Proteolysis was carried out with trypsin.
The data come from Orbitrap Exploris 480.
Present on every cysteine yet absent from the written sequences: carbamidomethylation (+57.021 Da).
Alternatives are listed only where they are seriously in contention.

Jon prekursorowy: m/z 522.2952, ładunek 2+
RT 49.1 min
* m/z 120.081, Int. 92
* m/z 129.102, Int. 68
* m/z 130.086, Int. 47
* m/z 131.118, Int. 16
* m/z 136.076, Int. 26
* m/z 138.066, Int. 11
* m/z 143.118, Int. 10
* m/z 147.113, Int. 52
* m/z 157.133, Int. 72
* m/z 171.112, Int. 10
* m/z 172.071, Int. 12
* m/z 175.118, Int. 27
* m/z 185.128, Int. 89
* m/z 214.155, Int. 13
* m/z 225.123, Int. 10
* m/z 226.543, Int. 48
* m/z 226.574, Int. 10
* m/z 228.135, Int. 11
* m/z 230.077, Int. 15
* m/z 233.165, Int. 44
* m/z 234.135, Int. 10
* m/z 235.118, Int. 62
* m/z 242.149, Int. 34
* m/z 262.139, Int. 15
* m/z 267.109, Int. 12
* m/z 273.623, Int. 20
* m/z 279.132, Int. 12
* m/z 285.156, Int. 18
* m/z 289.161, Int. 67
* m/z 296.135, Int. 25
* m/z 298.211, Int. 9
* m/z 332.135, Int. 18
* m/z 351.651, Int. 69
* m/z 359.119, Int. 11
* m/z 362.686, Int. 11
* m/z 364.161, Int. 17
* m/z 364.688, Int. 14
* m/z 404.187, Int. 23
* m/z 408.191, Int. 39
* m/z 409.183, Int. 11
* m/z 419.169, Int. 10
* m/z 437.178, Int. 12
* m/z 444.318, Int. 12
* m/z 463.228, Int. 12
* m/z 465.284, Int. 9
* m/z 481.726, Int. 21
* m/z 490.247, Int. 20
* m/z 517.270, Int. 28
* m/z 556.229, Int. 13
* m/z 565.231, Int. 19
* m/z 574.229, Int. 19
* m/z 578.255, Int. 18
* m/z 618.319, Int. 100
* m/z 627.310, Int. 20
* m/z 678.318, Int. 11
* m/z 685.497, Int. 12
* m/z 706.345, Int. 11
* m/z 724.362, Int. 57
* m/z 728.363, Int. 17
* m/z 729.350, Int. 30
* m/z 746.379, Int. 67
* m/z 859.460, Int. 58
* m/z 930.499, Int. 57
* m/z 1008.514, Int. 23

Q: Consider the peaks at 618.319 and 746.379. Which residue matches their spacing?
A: Spacing 128.060 -> glutamine (Q), residue mass 128.059.

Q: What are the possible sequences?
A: IALQTLDGGR 99%

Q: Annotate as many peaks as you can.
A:
a2 157.133
y1 175.118
b2 185.128
int(DGG) 230.077
y3 289.161
b3 298.211
y7-18^2+ 364.688
y4 404.187
y5 517.270
y6 618.319
y7-18 728.363
y7-17 729.350
y7 746.379
y8 859.460
y9 930.499

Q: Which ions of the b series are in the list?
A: b2 and b3.

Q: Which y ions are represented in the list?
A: y1, y3, y4, y5, y6, y7, y8 and y9.